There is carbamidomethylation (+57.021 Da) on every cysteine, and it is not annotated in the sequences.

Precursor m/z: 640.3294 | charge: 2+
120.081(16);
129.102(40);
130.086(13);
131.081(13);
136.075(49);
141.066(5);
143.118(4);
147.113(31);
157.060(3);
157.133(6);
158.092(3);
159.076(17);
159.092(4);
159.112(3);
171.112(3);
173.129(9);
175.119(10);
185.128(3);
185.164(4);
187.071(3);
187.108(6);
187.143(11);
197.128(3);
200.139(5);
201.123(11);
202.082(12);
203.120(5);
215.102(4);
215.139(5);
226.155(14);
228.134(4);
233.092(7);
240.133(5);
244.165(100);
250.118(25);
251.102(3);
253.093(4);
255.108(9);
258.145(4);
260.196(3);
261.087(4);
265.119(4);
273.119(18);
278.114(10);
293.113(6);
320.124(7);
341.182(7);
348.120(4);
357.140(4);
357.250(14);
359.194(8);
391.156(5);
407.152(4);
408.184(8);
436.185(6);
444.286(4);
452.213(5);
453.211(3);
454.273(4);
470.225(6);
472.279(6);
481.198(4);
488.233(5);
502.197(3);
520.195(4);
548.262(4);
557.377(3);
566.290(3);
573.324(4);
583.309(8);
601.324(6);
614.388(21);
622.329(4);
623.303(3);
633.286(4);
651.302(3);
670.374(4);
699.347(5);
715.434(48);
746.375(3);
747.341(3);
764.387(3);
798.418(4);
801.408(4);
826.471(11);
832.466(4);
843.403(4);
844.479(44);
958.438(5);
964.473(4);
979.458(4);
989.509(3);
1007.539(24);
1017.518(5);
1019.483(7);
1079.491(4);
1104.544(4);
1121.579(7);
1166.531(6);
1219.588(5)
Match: ASNYETGSLLPK
Confidence: 0.99
Modifications: none
Elemental formula: C56H90N14O20
Theoretical neutral mass: 1278.6456 Da
Matched intensity: 64%
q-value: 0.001
Measured neutral mass: 1278.644 Da
Order not shown by the fragments: A1-S2, G7-L9
Peak identities:
mz,ion
244.165,y(2)
136.075,imm Y
715.434,y(7)
844.479,y(8)
129.102,y(1)-H2O
147.113,y(1)
250.118,internal NY-CO
1007.539,y(9)
614.388,y(6)
273.119,b(3)
159.076,b(2)
226.155,y(2)-H2O
357.250,y(3)
130.086,y(1)-NH3
131.081,a(2)
202.082,internal SN
201.123,internal SL
826.471,y(8)-H2O
278.114,internal NY
255.108,b(3)-H2O
173.129,internal SL-CO
359.194,internal TGSL
1121.579,y(10)
293.113,internal YE
436.185,b(4)
141.066,b(2)-H2O
240.133,internal GSL-H2O
258.145,internal GSL
265.119,internal YE-CO

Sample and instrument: Enzyme: trypsin. For these measurements the instrument was Q Exactive HF and fragmentation was done by HCD.